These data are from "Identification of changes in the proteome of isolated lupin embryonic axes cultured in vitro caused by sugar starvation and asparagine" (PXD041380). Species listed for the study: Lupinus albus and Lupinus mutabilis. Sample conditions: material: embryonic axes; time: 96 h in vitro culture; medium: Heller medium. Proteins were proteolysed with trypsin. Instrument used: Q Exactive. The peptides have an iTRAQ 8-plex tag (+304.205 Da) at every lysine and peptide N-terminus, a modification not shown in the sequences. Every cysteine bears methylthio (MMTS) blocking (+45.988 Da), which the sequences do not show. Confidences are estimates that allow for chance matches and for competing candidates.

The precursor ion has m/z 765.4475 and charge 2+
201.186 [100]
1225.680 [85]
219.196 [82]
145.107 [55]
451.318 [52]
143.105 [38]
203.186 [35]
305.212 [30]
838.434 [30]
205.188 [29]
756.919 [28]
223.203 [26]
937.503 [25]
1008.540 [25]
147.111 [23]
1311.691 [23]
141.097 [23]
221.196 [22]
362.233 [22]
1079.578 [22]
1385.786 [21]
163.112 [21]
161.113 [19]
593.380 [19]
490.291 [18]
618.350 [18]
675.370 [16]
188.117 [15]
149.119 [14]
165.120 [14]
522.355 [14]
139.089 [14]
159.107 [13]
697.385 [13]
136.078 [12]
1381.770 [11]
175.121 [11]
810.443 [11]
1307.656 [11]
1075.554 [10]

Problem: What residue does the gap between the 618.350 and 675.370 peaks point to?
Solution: Gap of 57.020 observed, consistent with residue mass 57.021 for glycine (G).

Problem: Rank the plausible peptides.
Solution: GQQGYVAAK 0.99

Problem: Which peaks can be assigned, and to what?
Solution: 451.32 (y1), 305.21 (whole tag), 838.43 (b5), 937.50 (b6), 1008.54 (b7), 362.23 (b1), 1079.58 (b8), 490.29 (b2), 618.35 (b3), 675.37 (b4), 522.36 (y2), 810.44 (a5)

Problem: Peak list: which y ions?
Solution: y1 and y2.

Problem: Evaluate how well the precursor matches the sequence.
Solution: The error is -1.2 ppm, given a calculated m/z of 765.4484.

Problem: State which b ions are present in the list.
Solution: b1, b2, b3, b4, b5, b6, b7 and b8.

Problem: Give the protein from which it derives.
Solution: Seed biotin-containing protein SBP65 (LLUT_LOCUS4911, A0AAV1W4D6, Lupinus luteus), residues 282 to 290.